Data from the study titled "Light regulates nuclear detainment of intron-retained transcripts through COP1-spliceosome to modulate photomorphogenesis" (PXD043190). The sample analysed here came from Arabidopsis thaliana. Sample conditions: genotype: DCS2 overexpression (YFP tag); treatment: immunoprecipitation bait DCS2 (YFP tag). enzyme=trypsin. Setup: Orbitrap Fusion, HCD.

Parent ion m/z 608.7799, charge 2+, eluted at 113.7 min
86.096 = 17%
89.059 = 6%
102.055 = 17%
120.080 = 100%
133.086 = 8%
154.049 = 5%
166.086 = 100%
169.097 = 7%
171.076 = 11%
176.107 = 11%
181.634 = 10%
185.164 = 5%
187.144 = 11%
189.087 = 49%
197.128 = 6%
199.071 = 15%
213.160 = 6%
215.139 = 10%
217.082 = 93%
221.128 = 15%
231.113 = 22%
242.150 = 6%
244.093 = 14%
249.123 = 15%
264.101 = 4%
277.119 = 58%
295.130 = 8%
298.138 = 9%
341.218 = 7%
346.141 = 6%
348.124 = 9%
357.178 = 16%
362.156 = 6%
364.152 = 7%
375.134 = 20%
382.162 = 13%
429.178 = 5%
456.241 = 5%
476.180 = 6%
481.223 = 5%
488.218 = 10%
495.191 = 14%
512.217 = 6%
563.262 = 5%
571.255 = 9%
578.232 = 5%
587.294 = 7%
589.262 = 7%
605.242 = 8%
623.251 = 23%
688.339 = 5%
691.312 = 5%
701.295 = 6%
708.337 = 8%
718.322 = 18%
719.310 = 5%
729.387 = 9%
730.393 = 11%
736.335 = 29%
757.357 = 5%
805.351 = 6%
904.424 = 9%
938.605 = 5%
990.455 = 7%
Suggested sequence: FTMDQLVSEF - 0.99
Formula: C55H81N11O18S
Monoisotopic mass: 1215.5482 Da
Mass error: -2.4 ppm
Intensity explained: 78%
Cleavages seen: 7 of 9
Measured neutral mass: 1215.545 Da
Peptide ends: one end was not made by the enzyme
Stretches of unproven order: F1-T2, M3-D4
Identified fragments:
m/z 86.10: immonium L/I
m/z 102.06: immonium E
m/z 120.08: immonium F
m/z 166.09: y1
m/z 185.16: internal LV-CO
m/z 189.09: internal SE-CO
m/z 199.07: internal SE-H2O
m/z 213.16: internal LV
m/z 217.08: internal SE
m/z 221.13: a2
m/z 231.11: b2-H2O
m/z 242.15: internal QL
m/z 244.09: internal DQ
m/z 249.12: b2
m/z 277.12: y2-H2O
m/z 295.13: y2
m/z 341.22: internal QLV
m/z 348.12: internal TMD
m/z 357.18: internal DQL
m/z 362.16: b3-H2O
m/z 364.15: y3-H2O
m/z 375.13: internal MDQ
m/z 382.16: y3
m/z 476.18: internal TMDQ
m/z 481.22: y4
m/z 488.22: internal MDQL
m/z 495.19: b4
m/z 605.24: b5-H2O
m/z 623.25: b5
m/z 708.34: a6
m/z 718.32: b6-H2O
m/z 719.31: b6-NH3
m/z 736.34: b6
m/z 904.42: b8-H2O